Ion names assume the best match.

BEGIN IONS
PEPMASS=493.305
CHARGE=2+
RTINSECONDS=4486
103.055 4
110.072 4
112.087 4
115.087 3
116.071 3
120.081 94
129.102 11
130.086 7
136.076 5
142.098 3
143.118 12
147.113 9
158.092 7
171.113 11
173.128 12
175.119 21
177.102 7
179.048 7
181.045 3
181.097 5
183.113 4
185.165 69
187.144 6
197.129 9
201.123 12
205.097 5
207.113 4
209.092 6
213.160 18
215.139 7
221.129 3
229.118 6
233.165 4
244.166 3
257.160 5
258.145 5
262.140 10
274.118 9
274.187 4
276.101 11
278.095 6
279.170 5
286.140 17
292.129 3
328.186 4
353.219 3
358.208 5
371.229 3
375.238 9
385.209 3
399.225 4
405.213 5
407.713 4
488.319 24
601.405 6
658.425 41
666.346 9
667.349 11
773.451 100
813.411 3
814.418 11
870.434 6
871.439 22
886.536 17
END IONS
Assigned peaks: 175.119 (y(1) +R); 274.187 (y(2) +V); 375.238 (y(3) +T); 488.319 (y(4) +L); 601.405 (y(5) +L); 658.425 (y(6) +G); 773.451 (y(7) +D); 886.536 (y(8) +L); 213.160 (b(2) +VL); 328.186 (b(3) +D); 385.209 (b(4) +G); 158.092 (y(1)-NH3); 257.160 (y(2)-NH3); 358.208 (y(3)-NH3); 185.165 (a(2)); 143.118 (int(GL-CO)); 171.113 (int(GL)); 173.128 (int(TV-CO)); 183.113 (int(TV-H2O)); 187.144 (int(LT-CO)); 197.129 (int(LT-H2O)); 201.123 (int(TV)); 215.139 (int(LT)); 229.118 (int(LD)); 286.140 (int(LDG)); 399.225 (int(LDGL)); 112.087 (Imm-R-NH3)
What it could be:
* VLDGLLTVR - high, 99%
Calculated monoisotopic mass: 984.5968 Da; Intensity explained: 58%; Cleavages seen: 8 of 8; Protein: Peptidyl-prolyl cis-trans isomerase (Bma-cyn-11, A0A0I9R348); Measured neutral mass: 984.595 Da; Residues the ladder does not order: none

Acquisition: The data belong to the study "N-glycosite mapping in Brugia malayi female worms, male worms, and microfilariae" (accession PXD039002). Sample: Brugia malayi. The sample: material: microfilariae; time: microfilariae; treatment: PNGase F deglycosylation in 18O water; extract: total tryptic peptides (no enrichment). Proteins were proteolysed with trypsin. Fragmentation by HCD; spectra measured on Q Exactive.